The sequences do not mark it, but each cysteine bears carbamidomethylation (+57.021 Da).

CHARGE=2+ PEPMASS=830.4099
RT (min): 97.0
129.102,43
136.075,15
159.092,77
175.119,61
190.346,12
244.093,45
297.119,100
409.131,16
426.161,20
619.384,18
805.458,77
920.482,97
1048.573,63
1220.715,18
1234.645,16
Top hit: [-17.0265]-QANEWKDGEALFLR
Match probability: 99%
PTMs: cyclisation to pyroglutamate on the N-terminus | Molecular formula: C75H110N20O23 | Error: -0.0 ppm | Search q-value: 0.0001 | Measured neutral mass: 1658.805 Da
Matched peaks:
* 175.119 = y1
* 619.384 = y5
* 805.458 = y7
* 920.482 = y8
* 1048.573 = y9
* 1234.645 = y10
* 297.119 = b3
* 426.161 = b4
* 409.131 = b4-NH3
* 244.093 = int(NE)
* 159.092 = Imm-W

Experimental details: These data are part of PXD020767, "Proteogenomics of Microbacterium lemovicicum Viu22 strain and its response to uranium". The sample originates from Microbacterium sp. LEw-1055. Shotgun proteomics of the bacterium Microbacterium lemovicicum Viu22 exposed to 10 µM uranyl nitrate versus an untreated control, sampled at 30 min, 4 h and 24 h. Proteins were identified against a database derived from the strain's complete genome. Experimental condition: strain: Viu22. Peptides were generated by digestion with trypsin. MS used: Q Exactive HF.